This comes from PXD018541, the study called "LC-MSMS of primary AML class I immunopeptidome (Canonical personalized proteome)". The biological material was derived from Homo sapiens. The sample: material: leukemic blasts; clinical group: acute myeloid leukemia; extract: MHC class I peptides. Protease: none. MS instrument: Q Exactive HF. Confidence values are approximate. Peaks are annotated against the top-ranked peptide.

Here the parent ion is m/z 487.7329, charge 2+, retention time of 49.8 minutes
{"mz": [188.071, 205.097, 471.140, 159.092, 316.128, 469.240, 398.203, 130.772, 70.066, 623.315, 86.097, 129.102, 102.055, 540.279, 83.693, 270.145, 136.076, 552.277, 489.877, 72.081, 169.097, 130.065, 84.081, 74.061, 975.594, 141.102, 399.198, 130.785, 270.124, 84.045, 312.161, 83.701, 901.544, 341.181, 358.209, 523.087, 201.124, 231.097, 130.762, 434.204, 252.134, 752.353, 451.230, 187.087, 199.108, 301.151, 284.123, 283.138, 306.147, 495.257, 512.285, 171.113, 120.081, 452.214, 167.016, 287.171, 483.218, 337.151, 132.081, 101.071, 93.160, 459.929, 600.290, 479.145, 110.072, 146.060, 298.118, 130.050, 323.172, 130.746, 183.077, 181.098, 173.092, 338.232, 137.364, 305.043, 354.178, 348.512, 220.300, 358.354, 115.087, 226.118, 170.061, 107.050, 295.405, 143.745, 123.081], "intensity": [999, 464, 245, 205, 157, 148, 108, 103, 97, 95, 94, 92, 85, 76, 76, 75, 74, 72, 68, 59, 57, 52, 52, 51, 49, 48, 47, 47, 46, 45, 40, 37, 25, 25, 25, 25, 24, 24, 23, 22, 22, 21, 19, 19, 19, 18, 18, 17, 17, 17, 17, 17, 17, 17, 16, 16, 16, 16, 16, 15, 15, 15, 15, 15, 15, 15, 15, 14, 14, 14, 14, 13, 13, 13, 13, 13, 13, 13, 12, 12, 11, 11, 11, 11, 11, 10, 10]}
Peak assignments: y1 at 205.097, b2 at 169.097, b3 at 270.145, b4 at 341.181, b5 at 469.240, b6 at 540.279, y1-H2O at 187.087, y2-H2O at 316.128, b3-H2O at 252.134, b4-H2O at 323.172, b5-H2O at 451.230, b5-NH3 at 452.214, b7-H2O at 623.315, b8-H2O at 752.353, a2 at 141.102, a6 at 512.285, int TAQ-H2O at 283.138, int TAQ at 301.151, int PTAQ at 398.203, P immonium at 70.066, T immonium at 74.061, E-H2O immonium at 84.045, Q immonium at 101.071, E immonium at 102.055, W immonium at 159.092
Proposed peptide: APTAQATEW - 99%
Modifications: none
Theoretical neutral mass: 973.4505 Da
Precursor error: +0.8 ppm
Share of listed intensity explained: 39%
Bond coverage: 6 of 8
Observed mass: 973.451 Da